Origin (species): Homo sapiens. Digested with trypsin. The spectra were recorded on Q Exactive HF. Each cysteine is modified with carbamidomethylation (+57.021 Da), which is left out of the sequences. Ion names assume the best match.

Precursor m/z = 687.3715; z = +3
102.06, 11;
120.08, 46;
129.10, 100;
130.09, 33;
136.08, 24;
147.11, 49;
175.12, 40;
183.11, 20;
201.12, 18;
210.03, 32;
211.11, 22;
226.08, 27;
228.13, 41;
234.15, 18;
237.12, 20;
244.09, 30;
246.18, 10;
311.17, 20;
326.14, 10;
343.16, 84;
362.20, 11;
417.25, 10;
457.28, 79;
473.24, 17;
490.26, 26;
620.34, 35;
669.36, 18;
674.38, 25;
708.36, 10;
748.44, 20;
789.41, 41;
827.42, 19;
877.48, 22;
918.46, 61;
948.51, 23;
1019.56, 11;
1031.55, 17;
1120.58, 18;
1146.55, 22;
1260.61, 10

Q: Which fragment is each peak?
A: 147.11 [y1]; 246.18 [y2]; 457.28 [y4]; 620.34 [y5]; 748.44 [y6]; 877.48 [y7]; 948.51 [y8]; 1019.56 [y9]; 244.09 [b2]; 827.42 [b7]; 129.10 [y1-H2O]; 130.09 [y1-NH3]; 226.08 [b2-H2O]; 102.06 [a1]; 311.17 [internal-PNV]; 136.08 [Imm-Y]

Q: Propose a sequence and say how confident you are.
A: ENLNKDLLTAAEKYPNVK 99%

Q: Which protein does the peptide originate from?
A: Kynurenine 3-monooxygenase (KMO, O15229), residues 112 to 129.

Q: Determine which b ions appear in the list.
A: b2 and b7.

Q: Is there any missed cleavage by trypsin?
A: Missed cleavages: 2; C-terminal to K5 and K13.